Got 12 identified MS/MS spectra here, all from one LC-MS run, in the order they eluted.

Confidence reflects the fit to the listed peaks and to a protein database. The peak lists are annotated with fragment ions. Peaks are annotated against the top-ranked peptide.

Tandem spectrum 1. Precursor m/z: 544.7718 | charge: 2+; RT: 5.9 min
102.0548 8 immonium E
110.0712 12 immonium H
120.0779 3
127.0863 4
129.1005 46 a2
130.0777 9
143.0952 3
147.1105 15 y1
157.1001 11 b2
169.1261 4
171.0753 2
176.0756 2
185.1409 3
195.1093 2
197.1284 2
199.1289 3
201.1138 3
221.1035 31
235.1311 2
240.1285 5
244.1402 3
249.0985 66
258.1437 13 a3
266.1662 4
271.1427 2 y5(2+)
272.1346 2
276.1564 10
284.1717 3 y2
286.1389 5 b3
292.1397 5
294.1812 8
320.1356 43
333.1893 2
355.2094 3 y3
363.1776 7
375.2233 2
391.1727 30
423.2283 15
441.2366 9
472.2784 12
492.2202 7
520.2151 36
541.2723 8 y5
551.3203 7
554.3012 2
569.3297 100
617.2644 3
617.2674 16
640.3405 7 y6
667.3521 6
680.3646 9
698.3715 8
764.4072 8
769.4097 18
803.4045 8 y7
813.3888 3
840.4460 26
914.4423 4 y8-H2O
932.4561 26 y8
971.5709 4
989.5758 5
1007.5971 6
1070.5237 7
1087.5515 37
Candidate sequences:
  GVEYVADAHK - 99%
Precursor error: -0.7 ppm | Backbone bonds with an ion: 7 of 9

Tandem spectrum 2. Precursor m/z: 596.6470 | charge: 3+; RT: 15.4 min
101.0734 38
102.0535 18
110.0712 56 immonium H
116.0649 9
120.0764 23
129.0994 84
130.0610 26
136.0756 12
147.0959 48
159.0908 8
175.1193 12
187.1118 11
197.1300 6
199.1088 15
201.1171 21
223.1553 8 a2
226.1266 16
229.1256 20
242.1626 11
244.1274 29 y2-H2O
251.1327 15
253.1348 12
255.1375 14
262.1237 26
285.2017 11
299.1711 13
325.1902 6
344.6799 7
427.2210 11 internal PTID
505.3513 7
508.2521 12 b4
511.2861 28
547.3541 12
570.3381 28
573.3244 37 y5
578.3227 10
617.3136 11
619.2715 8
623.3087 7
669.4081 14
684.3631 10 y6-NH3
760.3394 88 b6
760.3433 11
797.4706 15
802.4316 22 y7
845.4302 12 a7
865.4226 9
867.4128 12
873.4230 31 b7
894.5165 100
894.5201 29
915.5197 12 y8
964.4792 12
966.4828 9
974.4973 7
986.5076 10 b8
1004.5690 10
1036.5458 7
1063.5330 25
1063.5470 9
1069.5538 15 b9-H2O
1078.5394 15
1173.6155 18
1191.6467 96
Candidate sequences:
  HLEQHDLLTQPTIDK - 90%
Precursor error: -1.2 ppm | Backbone bonds with an ion: 5 of 14

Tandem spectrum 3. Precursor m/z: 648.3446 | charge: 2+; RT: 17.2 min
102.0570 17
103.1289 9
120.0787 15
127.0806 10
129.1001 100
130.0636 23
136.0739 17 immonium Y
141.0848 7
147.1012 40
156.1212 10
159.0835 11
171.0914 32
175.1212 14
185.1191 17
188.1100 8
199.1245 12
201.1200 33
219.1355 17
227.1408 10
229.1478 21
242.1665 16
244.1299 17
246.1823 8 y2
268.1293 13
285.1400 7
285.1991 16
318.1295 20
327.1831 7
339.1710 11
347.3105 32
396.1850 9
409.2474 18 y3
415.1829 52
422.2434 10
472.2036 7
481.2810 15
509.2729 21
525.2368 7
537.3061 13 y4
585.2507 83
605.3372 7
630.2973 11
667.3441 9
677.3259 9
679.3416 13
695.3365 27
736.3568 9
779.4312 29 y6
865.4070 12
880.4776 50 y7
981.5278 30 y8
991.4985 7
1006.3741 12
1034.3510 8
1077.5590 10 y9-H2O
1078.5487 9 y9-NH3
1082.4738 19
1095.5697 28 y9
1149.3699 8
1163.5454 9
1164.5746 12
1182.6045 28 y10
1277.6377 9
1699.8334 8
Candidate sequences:
  LSNTTELQYVK - 99%
Precursor error: -1.7 ppm | Backbone bonds with an ion: 8 of 10

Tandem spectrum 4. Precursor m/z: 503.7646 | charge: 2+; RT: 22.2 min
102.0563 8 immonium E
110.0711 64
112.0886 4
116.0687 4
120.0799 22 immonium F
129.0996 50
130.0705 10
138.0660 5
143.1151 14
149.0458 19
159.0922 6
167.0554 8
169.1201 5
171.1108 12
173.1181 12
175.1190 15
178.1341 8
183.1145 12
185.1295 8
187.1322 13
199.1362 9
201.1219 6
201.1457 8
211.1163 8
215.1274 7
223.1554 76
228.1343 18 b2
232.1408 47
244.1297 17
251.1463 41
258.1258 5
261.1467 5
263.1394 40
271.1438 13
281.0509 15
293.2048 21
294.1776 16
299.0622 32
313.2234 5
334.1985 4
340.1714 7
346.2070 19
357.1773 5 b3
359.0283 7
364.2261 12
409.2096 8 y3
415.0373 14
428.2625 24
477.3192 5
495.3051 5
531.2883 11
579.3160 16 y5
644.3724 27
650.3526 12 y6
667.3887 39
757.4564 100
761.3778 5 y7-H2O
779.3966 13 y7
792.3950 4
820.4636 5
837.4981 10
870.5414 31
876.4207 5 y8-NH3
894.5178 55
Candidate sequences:
  LNEAGIDFK - 90%
Precursor error: +1.5 ppm | Backbone bonds with an ion: 4 of 8
Probably mixed in: HIILLADGR/2 at m/z 504.30, with y1 175.1190, y2 232.1408, b4 477.3192, y5 531.2883, y6 644.3724, y7 757.4564, y8 870.5414

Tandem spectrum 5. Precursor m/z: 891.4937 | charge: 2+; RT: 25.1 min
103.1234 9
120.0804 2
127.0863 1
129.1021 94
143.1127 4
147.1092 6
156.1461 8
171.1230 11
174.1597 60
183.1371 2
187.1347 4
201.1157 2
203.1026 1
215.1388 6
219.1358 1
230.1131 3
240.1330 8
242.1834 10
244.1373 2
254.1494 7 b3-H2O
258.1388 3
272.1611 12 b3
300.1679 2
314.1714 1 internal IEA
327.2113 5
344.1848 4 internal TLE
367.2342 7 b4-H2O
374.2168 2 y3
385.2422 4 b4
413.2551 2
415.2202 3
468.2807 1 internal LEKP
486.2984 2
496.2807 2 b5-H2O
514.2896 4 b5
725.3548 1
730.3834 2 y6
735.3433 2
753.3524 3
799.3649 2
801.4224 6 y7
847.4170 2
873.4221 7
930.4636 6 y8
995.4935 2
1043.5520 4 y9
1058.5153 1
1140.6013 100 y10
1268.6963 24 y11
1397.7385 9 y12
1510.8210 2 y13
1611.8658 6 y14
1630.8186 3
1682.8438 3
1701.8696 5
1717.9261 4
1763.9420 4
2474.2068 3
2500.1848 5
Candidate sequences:
  AVTLEKPIEANIEQAR - 99%
Precursor error: +2.5 ppm | Backbone bonds with an ion: 10 of 15

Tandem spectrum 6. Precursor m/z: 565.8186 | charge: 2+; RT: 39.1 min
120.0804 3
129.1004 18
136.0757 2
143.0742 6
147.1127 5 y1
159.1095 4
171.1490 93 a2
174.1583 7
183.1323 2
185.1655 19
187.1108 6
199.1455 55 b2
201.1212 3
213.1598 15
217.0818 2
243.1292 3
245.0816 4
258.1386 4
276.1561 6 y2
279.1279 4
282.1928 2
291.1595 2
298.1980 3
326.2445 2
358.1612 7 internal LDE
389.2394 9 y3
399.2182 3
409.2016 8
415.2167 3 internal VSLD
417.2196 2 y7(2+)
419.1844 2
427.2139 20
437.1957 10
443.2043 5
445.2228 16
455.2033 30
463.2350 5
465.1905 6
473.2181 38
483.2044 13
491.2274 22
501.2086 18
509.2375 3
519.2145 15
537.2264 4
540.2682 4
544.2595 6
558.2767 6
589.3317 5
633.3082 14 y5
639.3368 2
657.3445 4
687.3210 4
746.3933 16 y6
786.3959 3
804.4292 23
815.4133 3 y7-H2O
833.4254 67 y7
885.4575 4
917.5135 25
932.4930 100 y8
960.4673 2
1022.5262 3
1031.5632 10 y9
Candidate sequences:
  VVVSLDELEK - 99%
Precursor error: -0.4 ppm | Backbone bonds with an ion: 8 of 9

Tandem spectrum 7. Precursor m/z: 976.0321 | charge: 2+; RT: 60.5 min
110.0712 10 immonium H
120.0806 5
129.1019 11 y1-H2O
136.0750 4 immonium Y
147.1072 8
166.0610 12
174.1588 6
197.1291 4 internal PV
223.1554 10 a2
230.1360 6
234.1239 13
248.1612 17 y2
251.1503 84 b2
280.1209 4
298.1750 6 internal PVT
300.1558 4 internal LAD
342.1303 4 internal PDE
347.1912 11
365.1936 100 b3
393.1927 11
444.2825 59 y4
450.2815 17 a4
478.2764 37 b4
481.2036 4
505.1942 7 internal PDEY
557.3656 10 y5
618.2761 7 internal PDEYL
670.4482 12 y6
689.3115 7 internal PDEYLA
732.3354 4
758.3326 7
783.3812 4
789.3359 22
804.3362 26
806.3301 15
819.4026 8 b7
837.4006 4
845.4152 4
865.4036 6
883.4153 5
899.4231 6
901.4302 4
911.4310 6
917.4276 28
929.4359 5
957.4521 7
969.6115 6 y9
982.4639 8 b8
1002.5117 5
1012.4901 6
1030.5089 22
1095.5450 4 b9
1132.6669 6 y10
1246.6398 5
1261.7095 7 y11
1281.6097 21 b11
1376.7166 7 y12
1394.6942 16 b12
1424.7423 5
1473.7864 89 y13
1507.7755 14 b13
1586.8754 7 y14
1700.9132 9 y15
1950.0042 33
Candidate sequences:
  LHNIPDEYLADLLPVTK - 99%
Precursor error: +1.8 ppm | Backbone bonds with an ion: 12 of 16

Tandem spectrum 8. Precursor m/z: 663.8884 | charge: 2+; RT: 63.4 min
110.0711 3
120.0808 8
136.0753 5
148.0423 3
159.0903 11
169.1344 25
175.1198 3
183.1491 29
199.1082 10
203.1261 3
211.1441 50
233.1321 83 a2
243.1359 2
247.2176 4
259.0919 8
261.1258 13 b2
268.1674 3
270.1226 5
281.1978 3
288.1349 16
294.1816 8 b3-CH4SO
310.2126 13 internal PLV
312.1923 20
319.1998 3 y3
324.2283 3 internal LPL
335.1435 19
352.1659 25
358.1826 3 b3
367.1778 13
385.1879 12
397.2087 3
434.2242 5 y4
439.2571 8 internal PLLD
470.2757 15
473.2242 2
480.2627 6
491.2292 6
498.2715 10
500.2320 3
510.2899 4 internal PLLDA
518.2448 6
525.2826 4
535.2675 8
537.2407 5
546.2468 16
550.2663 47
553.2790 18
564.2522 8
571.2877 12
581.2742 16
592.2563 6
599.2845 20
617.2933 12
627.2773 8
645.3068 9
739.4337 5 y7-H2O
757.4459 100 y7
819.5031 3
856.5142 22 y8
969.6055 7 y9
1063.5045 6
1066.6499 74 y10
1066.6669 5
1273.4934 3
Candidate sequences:
  M[Oxidation]LPLVPLLDATK - 99%
Precursor error: -0.5 ppm | Backbone bonds with an ion: 6 of 11

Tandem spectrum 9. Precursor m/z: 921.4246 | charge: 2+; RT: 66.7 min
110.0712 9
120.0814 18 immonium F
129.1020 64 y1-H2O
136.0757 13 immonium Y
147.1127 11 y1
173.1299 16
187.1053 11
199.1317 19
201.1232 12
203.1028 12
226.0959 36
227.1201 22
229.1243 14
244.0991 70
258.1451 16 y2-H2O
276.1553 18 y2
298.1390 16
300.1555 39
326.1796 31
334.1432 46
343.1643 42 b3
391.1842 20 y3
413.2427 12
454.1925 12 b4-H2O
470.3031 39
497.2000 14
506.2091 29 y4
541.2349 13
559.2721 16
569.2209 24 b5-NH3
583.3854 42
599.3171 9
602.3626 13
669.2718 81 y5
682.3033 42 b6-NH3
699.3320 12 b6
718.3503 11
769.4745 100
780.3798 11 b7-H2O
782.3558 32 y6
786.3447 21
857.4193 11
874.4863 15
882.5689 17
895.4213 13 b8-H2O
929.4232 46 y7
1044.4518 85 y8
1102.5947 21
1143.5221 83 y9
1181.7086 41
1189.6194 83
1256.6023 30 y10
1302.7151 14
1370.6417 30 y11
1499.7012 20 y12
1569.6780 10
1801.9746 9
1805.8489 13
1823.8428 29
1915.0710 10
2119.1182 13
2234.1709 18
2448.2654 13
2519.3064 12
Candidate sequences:
  QDVENLVDFIYDDEK - 99%
Precursor error: -1.1 ppm | Backbone bonds with an ion: 12 of 14

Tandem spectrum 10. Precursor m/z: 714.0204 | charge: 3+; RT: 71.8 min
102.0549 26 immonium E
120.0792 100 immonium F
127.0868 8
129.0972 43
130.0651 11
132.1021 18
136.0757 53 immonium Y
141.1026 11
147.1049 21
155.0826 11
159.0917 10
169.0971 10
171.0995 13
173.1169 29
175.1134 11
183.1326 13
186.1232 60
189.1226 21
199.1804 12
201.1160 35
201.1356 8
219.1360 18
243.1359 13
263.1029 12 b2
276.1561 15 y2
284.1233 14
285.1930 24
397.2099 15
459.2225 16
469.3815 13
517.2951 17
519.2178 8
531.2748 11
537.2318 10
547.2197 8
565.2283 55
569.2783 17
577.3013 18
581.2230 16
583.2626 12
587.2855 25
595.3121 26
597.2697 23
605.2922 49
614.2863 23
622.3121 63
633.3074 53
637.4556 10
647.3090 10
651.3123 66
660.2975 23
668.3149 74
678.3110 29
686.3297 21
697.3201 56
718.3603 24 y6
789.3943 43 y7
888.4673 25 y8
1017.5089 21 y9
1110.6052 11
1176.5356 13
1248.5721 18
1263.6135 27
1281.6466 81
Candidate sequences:
  FDLATQYGNLEVALEEAEK - 90%
Precursor error: +1.0 ppm | Backbone bonds with an ion: 6 of 18

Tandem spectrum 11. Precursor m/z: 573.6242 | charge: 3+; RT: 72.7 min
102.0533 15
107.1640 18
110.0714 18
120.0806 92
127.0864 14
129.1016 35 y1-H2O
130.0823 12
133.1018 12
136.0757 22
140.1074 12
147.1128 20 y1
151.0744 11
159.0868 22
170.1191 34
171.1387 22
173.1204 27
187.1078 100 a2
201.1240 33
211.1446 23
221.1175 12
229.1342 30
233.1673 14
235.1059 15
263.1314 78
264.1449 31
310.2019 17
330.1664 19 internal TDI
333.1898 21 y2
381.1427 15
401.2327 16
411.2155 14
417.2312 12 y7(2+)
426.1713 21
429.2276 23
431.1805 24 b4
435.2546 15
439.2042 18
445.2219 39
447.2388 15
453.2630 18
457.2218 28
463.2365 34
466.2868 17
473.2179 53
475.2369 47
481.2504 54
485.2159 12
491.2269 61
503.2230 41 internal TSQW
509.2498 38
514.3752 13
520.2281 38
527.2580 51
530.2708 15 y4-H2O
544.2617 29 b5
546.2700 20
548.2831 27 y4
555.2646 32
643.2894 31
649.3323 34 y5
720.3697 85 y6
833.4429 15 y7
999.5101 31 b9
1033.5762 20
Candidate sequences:
  DVTDIVENIATSQWK - 99%
Precursor error: -0.9 ppm | Backbone bonds with an ion: 8 of 14

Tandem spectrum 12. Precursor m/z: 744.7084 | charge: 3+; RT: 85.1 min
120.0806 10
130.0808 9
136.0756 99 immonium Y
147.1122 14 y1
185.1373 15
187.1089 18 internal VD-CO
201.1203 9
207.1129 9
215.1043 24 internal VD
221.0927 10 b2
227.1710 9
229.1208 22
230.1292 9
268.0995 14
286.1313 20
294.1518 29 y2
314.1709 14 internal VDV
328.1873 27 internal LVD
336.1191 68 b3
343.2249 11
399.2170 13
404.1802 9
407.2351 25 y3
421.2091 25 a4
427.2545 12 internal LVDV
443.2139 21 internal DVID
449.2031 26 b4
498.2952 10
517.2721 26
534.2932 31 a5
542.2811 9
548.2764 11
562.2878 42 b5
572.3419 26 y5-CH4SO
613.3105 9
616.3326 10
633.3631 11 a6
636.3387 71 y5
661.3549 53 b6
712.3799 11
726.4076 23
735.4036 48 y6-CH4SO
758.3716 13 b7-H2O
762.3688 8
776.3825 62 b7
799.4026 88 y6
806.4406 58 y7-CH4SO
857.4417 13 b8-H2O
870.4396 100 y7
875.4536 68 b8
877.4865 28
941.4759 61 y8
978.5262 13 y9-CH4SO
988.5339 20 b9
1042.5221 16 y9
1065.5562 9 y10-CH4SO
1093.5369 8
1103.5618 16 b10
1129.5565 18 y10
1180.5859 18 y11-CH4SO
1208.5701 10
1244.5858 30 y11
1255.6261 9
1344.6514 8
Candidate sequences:
  YGDLLVDVIDSTAAYTQLM[Oxidation]K - 99%
Precursor error: +0.1 ppm | Backbone bonds with an ion: 17 of 19

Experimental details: Enzyme: trypsin.